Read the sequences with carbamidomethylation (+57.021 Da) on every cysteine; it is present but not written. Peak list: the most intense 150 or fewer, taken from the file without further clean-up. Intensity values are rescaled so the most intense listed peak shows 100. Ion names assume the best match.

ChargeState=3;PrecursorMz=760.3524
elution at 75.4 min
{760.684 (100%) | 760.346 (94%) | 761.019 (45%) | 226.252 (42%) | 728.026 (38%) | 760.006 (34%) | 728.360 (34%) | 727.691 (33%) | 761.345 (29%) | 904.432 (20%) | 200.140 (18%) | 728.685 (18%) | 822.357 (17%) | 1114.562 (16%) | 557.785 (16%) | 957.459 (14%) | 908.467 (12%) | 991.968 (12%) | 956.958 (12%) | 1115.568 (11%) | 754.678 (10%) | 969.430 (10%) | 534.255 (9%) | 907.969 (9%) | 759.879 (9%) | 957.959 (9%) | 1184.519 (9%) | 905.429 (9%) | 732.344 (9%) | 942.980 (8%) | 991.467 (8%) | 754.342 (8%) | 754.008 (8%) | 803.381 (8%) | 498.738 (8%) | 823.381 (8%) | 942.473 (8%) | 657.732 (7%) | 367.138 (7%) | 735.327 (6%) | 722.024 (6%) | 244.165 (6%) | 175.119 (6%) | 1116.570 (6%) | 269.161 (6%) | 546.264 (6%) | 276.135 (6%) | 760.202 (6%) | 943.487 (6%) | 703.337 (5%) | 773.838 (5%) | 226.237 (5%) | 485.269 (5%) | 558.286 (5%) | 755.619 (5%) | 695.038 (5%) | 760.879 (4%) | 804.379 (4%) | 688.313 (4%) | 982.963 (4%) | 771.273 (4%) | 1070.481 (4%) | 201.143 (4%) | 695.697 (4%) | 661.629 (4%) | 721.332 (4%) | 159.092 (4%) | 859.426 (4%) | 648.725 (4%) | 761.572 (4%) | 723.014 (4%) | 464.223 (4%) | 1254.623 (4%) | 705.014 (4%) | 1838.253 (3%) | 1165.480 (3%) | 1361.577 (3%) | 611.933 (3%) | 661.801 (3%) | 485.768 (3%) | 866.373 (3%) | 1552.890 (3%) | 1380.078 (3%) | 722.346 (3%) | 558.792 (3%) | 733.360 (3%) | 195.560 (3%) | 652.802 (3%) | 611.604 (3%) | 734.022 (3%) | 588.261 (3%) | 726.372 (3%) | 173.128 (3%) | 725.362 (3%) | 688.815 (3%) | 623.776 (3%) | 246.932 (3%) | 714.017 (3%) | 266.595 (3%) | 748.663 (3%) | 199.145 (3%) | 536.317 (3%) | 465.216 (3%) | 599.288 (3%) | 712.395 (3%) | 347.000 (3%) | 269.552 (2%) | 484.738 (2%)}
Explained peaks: 175.119 y1 +R, 546.264 y4 +NQE, 732.344 y5 +W, 803.381 y6 +A, 904.432 y7 +T, 1114.562 y9 +PL, 557.785 y9++, 773.838 y13++, 823.381 y14++ +V, 956.958 y17++ +PGL, 200.140 b2 +AK, 367.138 b3 +S[Phospho], 733.360 b7, 464.223 b9++ +GH, 1165.480 b11 +S[Phospho]A, 688.313 b13++ +PL, 1254.623 y11-H3PO4, 907.969 y17-H3PO4++, 991.467 y18-H3PO4++, 269.161 b3-H3PO4, 536.317 b6-H3PO4, 498.738 b10-H3PO4++, 534.255 b11-H3PO4++, 725.362 b15-H3PO4++, 727.691 precursor-H3PO4+++, 760.346 precursor+++, 159.092 immonium W, 201.143 b2 isotope, 558.286 y9++ isotope, 558.792 y9++ 2nd isotope, 688.815 b13++ isotope, 728.026 precursor-H3PO4+++ isotope, 728.360 precursor-H3PO4+++ 2nd isotope, 760.684 precursor+++ isotope, 761.019 precursor+++ 2nd isotope, 804.379 y6 isotope, 905.429 y7 isotope, 908.467 y17-H3PO4++ isotope, 957.459 y17++ isotope, 957.959 y17++ 2nd isotope, 991.968 y18-H3PO4++ isotope, 1115.568 y9 isotope, 1116.570 y9 2nd isotope
First choice: AKS[Phospho]PGLVGHS[Phospho]APLTAWNQER
Probability correct: 99%
Monoisotopic mass: 2278.0297 Da
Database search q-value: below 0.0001
Measured neutral mass: 2278.035 Da
Order taken from the database: A1-K2, P4-L6, G8-H9, S10-A11, P12-L13, N17-E19

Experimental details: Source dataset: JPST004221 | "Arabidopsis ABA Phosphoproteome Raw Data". This sample is of Arabidopsis thaliana origin. Digestion protease: trypsin. These are HCD spectra acquired on Q Exactive.